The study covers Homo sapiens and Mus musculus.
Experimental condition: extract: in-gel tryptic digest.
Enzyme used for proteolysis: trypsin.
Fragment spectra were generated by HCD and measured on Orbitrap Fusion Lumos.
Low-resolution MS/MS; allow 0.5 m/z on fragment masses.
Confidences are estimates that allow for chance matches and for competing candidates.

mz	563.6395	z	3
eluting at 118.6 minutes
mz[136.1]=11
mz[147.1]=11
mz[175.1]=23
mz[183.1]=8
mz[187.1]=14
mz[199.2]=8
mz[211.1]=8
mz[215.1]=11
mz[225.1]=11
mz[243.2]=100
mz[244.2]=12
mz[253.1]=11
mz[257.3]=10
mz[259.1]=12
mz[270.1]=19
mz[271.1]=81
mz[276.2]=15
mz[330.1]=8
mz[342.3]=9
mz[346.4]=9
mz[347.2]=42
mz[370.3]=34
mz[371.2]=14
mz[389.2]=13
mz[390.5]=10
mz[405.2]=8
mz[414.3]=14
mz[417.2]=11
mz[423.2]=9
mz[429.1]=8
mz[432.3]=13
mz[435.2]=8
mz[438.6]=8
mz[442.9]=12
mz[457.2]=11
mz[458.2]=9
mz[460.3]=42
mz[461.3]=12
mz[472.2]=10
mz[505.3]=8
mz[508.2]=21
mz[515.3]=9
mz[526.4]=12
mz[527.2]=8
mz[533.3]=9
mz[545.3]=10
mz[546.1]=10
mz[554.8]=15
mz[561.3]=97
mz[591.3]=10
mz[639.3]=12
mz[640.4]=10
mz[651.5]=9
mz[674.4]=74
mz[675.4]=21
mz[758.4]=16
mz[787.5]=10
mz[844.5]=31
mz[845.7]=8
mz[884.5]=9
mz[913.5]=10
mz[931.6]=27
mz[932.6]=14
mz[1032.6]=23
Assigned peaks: 175.1 (y1 +R); 347.2 (y3 +GD); 460.3 (y4 +I); 561.3 (y5 +T); 674.4 (y6 +L); 787.5 (y7 +L); 844.5 (y8 +G); 931.6 (y9 +S); 1032.6 (y10 +T); 271.1 (b2 +[Acetyl]-DL); 370.3 (b3 +V); 457.2 (b4 +S); 758.4 (b7 +SLT); 330.1 (y3-NH3); 253.1 (b2-H2O); 639.3 (b6-H2O); 884.5 (b9-H2O); 442.9 (b9-H2O++); 243.2 (a2); 342.3 (a3); 423.2 (b8++ or y8++); 461.3 (y4 isotope); 675.4 (y6 isotope); 845.7 (y8 isotope); 932.6 (y9 isotope)
Peptide: [Acetyl]-DLVSSLTSGLLTIGDR (0.70)
Observed mass: 1687.897 Da